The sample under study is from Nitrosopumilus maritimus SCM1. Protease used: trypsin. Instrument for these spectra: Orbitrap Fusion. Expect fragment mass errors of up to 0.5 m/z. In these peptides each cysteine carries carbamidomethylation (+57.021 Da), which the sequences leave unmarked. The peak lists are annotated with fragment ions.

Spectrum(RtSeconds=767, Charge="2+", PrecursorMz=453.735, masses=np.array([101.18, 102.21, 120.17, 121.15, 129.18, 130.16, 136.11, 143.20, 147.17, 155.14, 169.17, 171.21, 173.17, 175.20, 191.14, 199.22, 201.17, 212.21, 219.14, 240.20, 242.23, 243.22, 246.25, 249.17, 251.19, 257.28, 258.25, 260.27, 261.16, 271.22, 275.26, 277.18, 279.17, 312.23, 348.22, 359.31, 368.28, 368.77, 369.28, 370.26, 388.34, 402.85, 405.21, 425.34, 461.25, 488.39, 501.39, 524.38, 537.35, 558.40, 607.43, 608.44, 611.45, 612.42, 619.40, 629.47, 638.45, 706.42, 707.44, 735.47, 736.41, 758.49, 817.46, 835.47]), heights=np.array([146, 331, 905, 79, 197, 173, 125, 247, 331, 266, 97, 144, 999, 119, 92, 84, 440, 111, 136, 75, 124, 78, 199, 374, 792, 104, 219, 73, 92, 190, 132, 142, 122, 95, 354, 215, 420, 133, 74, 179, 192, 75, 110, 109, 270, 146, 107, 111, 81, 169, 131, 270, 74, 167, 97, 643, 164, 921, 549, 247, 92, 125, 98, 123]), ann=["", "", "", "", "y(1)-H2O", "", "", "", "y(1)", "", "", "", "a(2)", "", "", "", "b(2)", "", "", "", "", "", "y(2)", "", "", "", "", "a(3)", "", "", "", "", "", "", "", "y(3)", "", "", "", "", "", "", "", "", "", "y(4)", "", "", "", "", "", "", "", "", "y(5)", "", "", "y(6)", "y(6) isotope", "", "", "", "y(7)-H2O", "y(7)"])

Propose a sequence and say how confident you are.
AESMELVK
Probability: 99%
Lower-ranked matches: -

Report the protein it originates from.
Chemotaxis methyl-accepting receptor HlyB-like 4HB MCP domain-containing protein (Nmar_1414, A9A3P8), residues 151 to 158.

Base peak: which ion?
m/z 173.17 is assigned as a(2), that is, the first 2 residues (AE), charge 1+, minus CO.

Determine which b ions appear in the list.
b2.